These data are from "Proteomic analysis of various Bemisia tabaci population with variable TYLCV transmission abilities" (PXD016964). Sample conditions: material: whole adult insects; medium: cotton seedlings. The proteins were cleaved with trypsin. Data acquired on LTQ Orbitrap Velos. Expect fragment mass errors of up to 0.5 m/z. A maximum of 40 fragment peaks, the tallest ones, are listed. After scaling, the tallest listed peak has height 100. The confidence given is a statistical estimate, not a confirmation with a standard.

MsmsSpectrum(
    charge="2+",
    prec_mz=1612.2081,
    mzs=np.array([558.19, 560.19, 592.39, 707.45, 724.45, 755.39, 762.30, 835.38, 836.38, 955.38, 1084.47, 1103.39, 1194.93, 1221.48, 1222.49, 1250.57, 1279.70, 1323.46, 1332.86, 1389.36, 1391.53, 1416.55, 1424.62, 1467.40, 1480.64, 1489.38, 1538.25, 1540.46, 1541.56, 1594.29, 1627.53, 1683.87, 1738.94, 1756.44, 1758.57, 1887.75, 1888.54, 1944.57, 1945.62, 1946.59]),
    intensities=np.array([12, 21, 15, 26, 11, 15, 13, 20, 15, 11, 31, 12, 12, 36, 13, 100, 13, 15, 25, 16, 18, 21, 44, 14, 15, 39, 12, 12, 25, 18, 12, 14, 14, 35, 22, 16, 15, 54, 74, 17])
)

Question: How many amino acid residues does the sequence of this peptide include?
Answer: Peptide length = 28 residues.

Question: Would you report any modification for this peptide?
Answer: Yep: methylthio (MMTS) blocking on C1 and methylthio (MMTS) blocking on C16.

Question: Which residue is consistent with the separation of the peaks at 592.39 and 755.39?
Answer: The spacing of 163.00 matches tyrosine (Y), whose residue mass is 163.06.

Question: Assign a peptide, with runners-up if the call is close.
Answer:
* C[Methylthio]PEALFQPSFLGMESC[Methylthio]GIHETVYNSIMK - 0.99

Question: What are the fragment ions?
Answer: 1945.62 = y17 M+1; 1944.57 = y17; 1424.62 = y25(2+); 1489.38 = y26(2+); 1221.48 = y10; 1756.44 = y15; 1084.47 = y9; 707.45 = b6; 1332.86 = y23(2+); 560.19 = b5; 835.38 = b7; 1391.53 = y12; 1887.75 = y16; 1389.36 = y24(2+); 592.39 = y5; 755.39 = y6; 1467.40 = b13; 1683.87 = b15; 1222.49 = y10 M+1; 1279.70 = b11; 1194.93 = y21(2+); 1103.39 = y19(2+); 1540.46 = y13; 1627.53 = y14; 955.38 = y8

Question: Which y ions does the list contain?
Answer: y5, y6, y8, y9, y10, y12, y13, y14, y15, y16, y17, y19, y21, y23, y24, y25 and y26.

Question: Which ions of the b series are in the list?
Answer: b5, b6, b7, b11, b13 and b15.

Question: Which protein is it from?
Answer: Actin (M9VDW4), residues 258 to 285; number of other genes with the same peptide: 1.

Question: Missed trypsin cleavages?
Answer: None present.